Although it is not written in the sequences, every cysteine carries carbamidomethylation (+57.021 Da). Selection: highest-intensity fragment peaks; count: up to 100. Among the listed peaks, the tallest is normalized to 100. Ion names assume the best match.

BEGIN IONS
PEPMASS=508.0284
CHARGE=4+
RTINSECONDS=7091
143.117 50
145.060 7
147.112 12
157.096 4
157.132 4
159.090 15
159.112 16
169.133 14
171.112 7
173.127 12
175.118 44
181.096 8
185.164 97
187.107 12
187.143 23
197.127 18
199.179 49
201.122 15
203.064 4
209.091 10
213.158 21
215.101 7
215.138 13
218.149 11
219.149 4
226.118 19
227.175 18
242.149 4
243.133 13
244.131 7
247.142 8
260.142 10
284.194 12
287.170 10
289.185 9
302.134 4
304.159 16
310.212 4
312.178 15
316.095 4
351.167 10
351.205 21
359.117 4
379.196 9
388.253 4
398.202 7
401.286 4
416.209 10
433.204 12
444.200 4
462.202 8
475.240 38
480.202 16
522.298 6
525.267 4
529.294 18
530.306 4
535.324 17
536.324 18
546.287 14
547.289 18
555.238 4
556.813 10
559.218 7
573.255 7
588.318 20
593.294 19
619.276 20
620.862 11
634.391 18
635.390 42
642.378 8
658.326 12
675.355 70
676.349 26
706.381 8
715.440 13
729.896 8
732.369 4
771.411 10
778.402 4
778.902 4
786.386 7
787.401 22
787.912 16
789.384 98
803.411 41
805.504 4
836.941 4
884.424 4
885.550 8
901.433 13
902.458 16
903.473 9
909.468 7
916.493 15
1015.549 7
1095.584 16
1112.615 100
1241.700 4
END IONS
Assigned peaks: 175.12 y1 | 312.18 y2 | 475.24 y3 | 588.32 y4 | 675.36 y5 | 803.41 y6 | 916.49 y7 | 1015.55 y8 | 1112.62 y9 | 556.81 y9++ | 620.86 y10++ | 729.90 y12++ | 787.40 y13++ | 525.27 y13+++ | 836.94 y14++ | 213.16 b2 | 789.38 b8 | 658.33 y5-NH3 | 786.39 y6-NH3 | 778.40 y13-H2O++ | 778.90 y13-NH3++ | 1095.58 b11-H2O | 185.16 a2 | 145.06 int GS | 157.10 int VG | 159.11 int SV-CO | 169.13 int PV-CO | 173.13 int SL-CO | 187.11 int SV | 197.13 int PV | 201.12 int SL | 203.06 int DS | 215.10 int VD | 242.15 int LQ | 260.14 int MK | 302.13 int SVD | 310.21 int PVL | 462.20 int DSMK
Possible peptides:
1) LVGSVDSMKPVLQSLYHR: 0.99
Modifications: none
Molecular formula: C90H149N25O26S
Calculated monoisotopic mass: 2028.0826 Da
Matched intensity: 51%
Bond coverage: 14 of 17
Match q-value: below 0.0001
Species: Mus musculus
Precursor neutral mass: 2028.084 Da
Order taken from the database: L1-V2, G3-S4, S7-M8

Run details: The biological material was derived from Mus musculus. Digestion of the proteins employed trypsin. Instrument = Q Exactive; fragmentation = HCD.